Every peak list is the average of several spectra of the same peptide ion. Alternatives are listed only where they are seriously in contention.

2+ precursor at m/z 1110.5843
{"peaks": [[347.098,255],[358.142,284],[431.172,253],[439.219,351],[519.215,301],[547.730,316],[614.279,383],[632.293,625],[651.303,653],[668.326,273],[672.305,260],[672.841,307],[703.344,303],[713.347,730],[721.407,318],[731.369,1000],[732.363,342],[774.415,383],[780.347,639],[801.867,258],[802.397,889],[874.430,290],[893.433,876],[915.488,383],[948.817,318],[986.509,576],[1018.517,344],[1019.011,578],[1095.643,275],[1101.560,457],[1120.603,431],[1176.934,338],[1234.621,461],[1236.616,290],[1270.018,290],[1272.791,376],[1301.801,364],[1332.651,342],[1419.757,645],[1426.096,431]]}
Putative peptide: LATGGTMVAAIDLLIEC(+57.02)GVTSK, 90%
Molecular formula: C95H166N24O32S2
Calculated monoisotopic mass: 2219.1541 Da
Backbone bonds with an ion: 9 of 21
Residues whose order the peaks leave open: L1-A2, T3-M7, A10-I11, C17-K22
Assigned peaks:
| m/z | ion |
|---|---|
| 651.303 | y_6 |
| 780.347 | y_7 |
| 893.433 | y_8 |
| 1234.621 | y_11 |
| 1018.517 | y_20^2+ |
| 632.293 | b_7 |
| 731.369 | b_8 |
| 802.397 | b_9 |
| 986.509 | b_11 |
| 1101.560 | b_12 |
| 614.279 | b_7-H2O |
| 713.347 | b_8-H2O |
| 774.415 | a_9 |
| 347.098 | int(EC(+57.02)G) |
| 732.363 | b_8 iso1 |
| 1019.011 | y_20^2+ iso1 |

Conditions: Organism(s): Zea mays. Fragmented using CID.